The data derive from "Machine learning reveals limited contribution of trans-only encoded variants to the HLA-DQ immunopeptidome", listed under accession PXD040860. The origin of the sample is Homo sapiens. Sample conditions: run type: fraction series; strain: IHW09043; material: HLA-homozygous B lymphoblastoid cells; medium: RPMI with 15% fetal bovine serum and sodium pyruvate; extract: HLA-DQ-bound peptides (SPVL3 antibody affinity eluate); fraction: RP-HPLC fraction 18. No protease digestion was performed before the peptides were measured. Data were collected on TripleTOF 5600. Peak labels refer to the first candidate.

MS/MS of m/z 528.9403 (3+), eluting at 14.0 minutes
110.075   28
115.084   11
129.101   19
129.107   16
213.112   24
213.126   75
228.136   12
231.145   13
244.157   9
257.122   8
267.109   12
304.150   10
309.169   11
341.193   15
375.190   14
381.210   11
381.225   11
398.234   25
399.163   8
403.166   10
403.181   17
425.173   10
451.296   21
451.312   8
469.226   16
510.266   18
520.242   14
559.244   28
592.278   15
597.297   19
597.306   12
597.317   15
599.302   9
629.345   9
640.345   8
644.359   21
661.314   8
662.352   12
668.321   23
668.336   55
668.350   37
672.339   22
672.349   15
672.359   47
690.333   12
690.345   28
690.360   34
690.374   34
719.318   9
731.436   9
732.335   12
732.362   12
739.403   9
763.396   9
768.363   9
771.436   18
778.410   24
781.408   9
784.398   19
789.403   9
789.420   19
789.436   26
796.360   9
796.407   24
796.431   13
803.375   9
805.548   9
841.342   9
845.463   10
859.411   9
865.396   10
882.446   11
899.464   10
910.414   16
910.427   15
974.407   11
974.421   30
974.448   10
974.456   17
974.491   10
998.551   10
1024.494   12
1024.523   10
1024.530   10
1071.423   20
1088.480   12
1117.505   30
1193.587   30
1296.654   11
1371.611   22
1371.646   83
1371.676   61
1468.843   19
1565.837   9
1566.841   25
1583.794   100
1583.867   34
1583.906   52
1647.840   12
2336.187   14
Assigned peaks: 129.101: y1-H2O+, 381.225: y3+, 403.166: b4-H2O+, 510.266: y4+, 520.242: b5+, 597.297: y5+, 668.336: y6+, 672.349: b7-H2O+, 690.360: b7+, 789.420: b8+, 796.407: y7+, 899.464: b9-H2O+
Peptide matches:
#1 EGPHVGLVQASEHPK | very likely
PTMs: none | Molecular formula: C69H109N21O22 | Error: -4.1 ppm | Explained intensity: 13% | Neutral mass: 1583.799 Da